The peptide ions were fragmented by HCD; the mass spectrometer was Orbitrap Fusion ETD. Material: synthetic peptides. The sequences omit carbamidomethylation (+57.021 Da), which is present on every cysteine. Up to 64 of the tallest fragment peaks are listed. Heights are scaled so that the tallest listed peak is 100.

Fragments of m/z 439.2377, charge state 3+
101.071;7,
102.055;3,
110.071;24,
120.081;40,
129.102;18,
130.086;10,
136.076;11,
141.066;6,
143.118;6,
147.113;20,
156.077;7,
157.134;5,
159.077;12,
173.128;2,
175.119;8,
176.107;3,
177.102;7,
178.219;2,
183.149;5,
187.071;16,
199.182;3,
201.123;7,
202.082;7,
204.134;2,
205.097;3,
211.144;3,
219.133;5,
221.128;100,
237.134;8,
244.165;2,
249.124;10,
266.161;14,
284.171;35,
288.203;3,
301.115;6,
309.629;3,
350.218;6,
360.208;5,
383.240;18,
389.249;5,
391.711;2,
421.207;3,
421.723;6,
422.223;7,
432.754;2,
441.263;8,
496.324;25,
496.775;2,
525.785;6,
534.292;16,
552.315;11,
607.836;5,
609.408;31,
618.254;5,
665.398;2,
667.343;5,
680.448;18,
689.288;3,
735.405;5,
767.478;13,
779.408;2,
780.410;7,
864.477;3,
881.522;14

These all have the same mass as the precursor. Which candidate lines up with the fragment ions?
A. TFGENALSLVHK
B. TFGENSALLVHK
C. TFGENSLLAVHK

B - TFGENSALLVHK. Matched ions (b and y): 10 for A, 12 for B and 10 for C.

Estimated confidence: 99%
Labelled peaks:
m/z 102.055: imm(E)
m/z 110.071: imm(H)
m/z 120.081: imm(F)
m/z 129.102: y1-H2O+
m/z 130.086: y1-NH3+
m/z 141.066: int. SA-H2O
m/z 147.113: y1+
m/z 159.077: int. SA
m/z 177.102: int. FG-CO
m/z 187.071: int. GE
m/z 202.082: int. NS
m/z 205.097: int. FG
m/z 221.128: a2+
m/z 237.134: int. VH
m/z 249.124: b2+
m/z 266.161: y2-H2O+
m/z 284.171: y2+
m/z 301.115: int. GEN
m/z 350.218: int. LVH
m/z 383.240: y3+
m/z 432.754: y8-NH3++
m/z 441.263: y8++
m/z 496.324: y4+
m/z 496.775: y9-H2O++
m/z 525.785: y10-NH3++
m/z 534.292: y10++
m/z 607.836: y11++
m/z 609.408: y5+
m/z 618.254: b6-H2O+
m/z 680.448: y6+
m/z 689.288: b7-H2O+
m/z 767.478: y7+
m/z 881.522: y8+